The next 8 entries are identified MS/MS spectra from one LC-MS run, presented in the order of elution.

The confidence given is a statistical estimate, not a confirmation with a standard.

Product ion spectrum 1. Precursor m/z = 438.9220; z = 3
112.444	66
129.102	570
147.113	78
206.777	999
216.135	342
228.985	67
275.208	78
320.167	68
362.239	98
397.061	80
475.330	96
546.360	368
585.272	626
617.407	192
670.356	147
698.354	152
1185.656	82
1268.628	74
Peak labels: 129.10 = y1-H2O | 147.11 = y1 | 216.14 = int(SK) | 275.21 = y2 | 362.24 = y3 | 475.33 = y4 | 546.36 = y5 | 585.27 = b5 | 698.35 = b6
Peptide: NARENIAALSKK, firm
Calculated mass: 1313.7415 Da
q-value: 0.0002
Source protein: Uncharacterized HTH-type transcriptional regulator PF0250 (PF0250, Q8U445)
Observed mass: 1313.744 Da

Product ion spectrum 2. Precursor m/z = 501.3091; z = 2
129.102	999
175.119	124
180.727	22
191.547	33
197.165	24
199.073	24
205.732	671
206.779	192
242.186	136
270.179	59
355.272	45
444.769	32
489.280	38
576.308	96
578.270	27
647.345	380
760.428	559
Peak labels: 175.12 = y1 | 242.19 = b2 | 355.27 = b3 | 444.77 = y8++ | 489.28 = y4 | 576.31 = y5 | 647.35 = y6 | 760.43 = y7
Peptide: IKIASTNVR, firm
Calculated mass: 1000.6029 Da
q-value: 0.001
Source protein: Small ribosomal subunit protein uS10 (rps10, P61885)
Observed mass: 1000.604 Da

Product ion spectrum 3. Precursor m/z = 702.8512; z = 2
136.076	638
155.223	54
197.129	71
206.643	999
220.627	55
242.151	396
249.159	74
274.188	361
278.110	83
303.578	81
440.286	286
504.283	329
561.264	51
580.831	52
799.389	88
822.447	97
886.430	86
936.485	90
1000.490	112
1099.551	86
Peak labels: 136.08 = imm(Y) | 242.15 = b3 | 440.29 = y4-CH4SO | 504.28 = y4 | 822.45 = y8-CH4SO | 886.43 = y8 | 936.49 = y9-CH4SO | 1000.49 = y9 | 1099.55 = y10-CH4SO
Peptide: GALYNSSAHPLM(ox)K, good
Calculated mass: 1403.6867 Da
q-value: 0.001
Source protein: Ketoisovalerate oxidoreductase subunit VorA (vorA, Q51801)
Observed mass: 1403.688 Da

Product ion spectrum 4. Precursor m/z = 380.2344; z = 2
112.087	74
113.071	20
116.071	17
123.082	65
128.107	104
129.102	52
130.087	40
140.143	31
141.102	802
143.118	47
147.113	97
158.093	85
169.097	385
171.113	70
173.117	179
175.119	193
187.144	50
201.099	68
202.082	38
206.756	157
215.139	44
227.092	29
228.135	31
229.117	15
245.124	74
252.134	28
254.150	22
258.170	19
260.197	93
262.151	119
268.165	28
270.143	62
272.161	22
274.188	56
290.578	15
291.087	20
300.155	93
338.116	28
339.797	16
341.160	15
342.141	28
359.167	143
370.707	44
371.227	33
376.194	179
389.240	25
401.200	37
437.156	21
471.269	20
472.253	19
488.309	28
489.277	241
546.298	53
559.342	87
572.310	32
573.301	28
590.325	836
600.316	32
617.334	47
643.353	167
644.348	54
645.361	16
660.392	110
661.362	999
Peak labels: 129.10 = y1-H2O | 130.09 = y1-NH3 | 147.11 = y1 | 254.15 = b3-H2O | 260.20 = y2 | 272.16 = b3 | 371.23 = b4 | 389.24 = y3 | 488.31 = y4 | 559.34 = y5 | 660.39 = y6
Peptide: VTAVEIK, good
Calculated mass: 758.4538 Da
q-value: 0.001
Source protein: Prokaryotic stomatin (PF1534, Q8U0Q1)
Observed mass: 758.454 Da

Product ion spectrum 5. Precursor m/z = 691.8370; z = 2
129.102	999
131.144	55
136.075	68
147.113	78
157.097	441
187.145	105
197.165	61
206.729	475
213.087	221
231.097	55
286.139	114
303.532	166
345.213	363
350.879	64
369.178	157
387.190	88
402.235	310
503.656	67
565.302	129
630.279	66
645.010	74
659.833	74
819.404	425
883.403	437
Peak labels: 129.10 = a2 | 136.08 = imm(Y) | 147.11 = y1 | 157.10 = b2 | 213.09 = int(ET-H2O) | 231.10 = int(ET) | 286.14 = b3 | 345.21 = y3 | 369.18 = b4-H2O | 387.19 = b4 | 402.24 = y4 | 565.30 = y5 | 659.83 = precursor-CH4SO++ | 819.40 = y8-CH4SO | 883.40 = y8
Peptide: GVETIGM(ox)NYGPTK, firm
Calculated mass: 1381.6548 Da
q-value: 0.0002
Source protein: UPF0173 metal-dependent hydrolase PF1764 (PF1764, Q8U053)
Observed mass: 1381.659 Da

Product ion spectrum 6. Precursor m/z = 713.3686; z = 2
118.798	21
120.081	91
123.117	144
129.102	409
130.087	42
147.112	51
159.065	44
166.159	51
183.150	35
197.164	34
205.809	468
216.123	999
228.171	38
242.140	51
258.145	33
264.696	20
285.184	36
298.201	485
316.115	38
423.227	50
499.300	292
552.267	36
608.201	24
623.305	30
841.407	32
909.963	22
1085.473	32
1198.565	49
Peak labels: 120.08 = imm(F) | 129.10 = y1-H2O | 130.09 = y1-NH3 | 147.11 = y1 | 228.17 = b2 | 258.15 = y2-H2O | 423.23 = y3 | 552.27 = y4 | 623.31 = y5 | 841.41 = y7 | 1085.47 = y9 | 1198.57 = y10
Peptide: KVIDEAFAEFEK, good
Calculated mass: 1424.7187 Da
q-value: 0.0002
Source protein: Pyruvate synthase subunit PorA (porA, Q51804)
Observed mass: 1424.723 Da

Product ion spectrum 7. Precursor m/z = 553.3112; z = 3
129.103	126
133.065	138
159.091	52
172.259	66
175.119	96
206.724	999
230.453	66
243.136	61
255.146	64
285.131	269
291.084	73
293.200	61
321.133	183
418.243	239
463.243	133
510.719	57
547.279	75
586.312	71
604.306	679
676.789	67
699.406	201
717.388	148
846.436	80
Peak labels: 175.12 = y1 | 418.24 = y4 | 547.28 = y5 | 586.31 = b5 | 604.31 = y6 | 699.41 = b6 | 717.39 = y7 | 846.44 = y8
Peptide: KQISEILELGEGSVR, firm
Calculated mass: 1656.9046 Da
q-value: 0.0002
Observed mass: 1656.912 Da

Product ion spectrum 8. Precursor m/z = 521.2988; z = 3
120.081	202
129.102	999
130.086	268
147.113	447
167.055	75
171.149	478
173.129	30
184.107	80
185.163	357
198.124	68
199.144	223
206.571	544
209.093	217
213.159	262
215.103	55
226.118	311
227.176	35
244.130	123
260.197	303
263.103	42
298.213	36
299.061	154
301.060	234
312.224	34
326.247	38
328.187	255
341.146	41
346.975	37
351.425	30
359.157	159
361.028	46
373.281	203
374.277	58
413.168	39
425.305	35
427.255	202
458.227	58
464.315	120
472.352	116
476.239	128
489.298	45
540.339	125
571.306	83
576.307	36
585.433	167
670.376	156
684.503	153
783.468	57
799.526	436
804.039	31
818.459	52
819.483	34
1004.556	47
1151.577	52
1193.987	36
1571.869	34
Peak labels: 120.08 = imm(F) | 129.10 = y1-H2O | 130.09 = y1-NH3 | 147.11 = y1 | 171.15 = a2 | 199.14 = b2 | 298.21 = b3 | 374.28 = y3 | 489.30 = y4 | 576.31 = y10++ | 818.46 = y7 | 1151.58 = y10
Peptide: VVVIFDASEIDKVK, firm
Calculated mass: 1560.8763 Da
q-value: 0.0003
Source protein: Phosphoenolpyruvate synthase (ppsA, P42850)
Observed mass: 1560.875 Da

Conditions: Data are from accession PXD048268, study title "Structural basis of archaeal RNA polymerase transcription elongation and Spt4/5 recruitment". The sample under study is from Pyrococcus furiosus. Sample details: strain: HisOnly; material: His-tag affinity eluate from cell lysate; genotype: plasmid expressing 6xHis-tag only; treatment: pulldown bait: His-tag only (control); time: 12 hours growth; medium: half-strength SME with yeast extract, peptone, pyruvate; setting: 95 °C, anaerobic. The enzyme used for digestion was trypsin. These spectra were measured on Q Exactive HF.